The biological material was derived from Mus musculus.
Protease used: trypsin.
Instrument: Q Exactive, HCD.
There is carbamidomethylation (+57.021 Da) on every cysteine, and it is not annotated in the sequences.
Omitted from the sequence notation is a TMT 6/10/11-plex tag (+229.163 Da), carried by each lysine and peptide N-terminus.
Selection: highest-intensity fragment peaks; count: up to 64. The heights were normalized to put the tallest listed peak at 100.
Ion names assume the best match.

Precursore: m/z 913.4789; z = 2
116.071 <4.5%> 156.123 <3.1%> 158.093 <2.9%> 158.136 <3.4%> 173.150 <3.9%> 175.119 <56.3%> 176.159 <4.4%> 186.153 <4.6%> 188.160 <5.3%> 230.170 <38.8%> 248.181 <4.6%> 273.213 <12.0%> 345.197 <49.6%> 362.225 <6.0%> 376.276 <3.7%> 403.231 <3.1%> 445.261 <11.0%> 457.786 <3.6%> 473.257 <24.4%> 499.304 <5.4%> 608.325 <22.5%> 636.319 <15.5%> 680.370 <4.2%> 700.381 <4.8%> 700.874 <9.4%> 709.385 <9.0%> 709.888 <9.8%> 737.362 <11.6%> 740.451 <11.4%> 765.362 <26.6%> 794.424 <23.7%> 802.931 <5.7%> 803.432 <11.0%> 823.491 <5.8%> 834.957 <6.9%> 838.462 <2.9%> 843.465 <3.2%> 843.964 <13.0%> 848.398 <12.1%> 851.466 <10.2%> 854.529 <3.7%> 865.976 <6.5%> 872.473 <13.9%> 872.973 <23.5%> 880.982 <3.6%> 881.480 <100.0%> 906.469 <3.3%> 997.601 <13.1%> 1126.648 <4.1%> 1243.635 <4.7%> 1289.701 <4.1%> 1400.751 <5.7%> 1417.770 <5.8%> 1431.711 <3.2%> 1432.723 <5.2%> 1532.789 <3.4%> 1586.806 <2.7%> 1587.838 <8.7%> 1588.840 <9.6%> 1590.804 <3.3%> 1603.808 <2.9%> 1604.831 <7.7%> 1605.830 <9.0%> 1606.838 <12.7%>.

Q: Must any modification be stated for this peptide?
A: Yes; oxidation on M5.

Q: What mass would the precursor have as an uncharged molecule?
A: It comes to 1824.943 Da, via (m/z − 1.00728) × 2.

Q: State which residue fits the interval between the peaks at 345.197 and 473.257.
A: A difference of 128.060 is observed; it matches glutamine (Q), residue mass 128.059.

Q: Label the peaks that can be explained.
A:
175.119 → y1
403.231 → y3
457.786 → y6^2+
345.197 → b1
473.257 → b2
636.319 → b3
765.362 → b4
158.093 → y1-17
997.601 → y7-64
1126.648 → y8-64
1289.701 → y9-64
1417.770 → y10-64
848.398 → b5-64
1587.838 → b10-64
445.261 → a2
608.325 → a3
737.362 → a4
881.480 → p-64^2+
740.451 → PGKLD internal
230.170 → tag ion
1588.840 → b10-64 iso1

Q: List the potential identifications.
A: DQYEM(ox)PGKLDR - very high

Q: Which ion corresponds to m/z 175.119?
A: m/z 175.119 = y1; the last residue (R), charge 1+.

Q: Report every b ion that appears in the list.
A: b1, b2, b3 and b4.

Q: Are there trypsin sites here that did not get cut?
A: 1, namely after K8.